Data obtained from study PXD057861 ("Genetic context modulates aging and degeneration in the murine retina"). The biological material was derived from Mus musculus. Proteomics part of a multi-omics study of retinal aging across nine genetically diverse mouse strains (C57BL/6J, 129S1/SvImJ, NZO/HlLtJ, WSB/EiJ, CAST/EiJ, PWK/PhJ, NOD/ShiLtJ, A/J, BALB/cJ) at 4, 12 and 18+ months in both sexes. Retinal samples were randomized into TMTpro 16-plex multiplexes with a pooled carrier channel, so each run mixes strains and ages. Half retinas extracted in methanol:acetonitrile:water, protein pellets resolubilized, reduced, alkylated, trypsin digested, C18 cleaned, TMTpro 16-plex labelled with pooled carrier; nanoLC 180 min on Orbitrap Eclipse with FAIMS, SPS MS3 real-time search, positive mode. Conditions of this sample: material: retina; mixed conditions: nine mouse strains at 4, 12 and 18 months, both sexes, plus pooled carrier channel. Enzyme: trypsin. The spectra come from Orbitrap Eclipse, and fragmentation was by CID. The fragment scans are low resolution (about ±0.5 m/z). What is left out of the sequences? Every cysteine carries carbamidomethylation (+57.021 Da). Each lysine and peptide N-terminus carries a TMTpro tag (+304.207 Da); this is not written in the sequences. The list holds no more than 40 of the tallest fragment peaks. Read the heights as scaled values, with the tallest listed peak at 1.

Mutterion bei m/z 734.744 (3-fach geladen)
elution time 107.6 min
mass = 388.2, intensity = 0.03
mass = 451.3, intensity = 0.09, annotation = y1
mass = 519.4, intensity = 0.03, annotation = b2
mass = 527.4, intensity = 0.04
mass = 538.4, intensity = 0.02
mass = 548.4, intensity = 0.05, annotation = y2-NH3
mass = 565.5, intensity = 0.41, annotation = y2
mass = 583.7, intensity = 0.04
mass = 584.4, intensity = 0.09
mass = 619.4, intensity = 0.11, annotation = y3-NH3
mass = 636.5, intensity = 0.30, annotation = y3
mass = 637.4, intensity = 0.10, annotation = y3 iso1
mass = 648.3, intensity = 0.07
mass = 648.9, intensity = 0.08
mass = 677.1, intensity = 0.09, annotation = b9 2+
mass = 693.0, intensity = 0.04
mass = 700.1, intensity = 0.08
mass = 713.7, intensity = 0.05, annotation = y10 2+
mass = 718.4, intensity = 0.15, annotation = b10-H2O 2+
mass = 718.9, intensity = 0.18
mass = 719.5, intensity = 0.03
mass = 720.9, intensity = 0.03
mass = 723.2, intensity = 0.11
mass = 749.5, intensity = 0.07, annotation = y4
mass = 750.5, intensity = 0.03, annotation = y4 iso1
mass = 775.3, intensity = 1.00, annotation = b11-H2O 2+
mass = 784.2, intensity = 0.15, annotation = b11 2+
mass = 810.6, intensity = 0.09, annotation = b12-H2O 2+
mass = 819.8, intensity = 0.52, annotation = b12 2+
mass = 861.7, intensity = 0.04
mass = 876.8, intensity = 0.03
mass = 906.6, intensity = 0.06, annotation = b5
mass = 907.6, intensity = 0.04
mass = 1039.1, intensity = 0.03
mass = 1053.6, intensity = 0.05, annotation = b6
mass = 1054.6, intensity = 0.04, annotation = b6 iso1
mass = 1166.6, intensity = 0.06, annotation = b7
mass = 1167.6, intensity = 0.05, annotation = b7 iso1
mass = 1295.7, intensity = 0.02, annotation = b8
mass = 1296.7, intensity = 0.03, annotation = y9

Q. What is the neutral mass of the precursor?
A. By the relation M = (m/z − 1.00728) × 3, M is 2201.210 Da.

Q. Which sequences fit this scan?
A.
* LTEEEFIEGTLANK 0.99

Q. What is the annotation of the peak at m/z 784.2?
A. m/z 784.2 corresponds to b11 2+, i.e. the first 11 residues (LTEEEFIEGTL), charge 2+.

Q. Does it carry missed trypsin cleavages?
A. Zero.

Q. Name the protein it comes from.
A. Recoverin (Rcvrn, P34057), residues 167 to 180.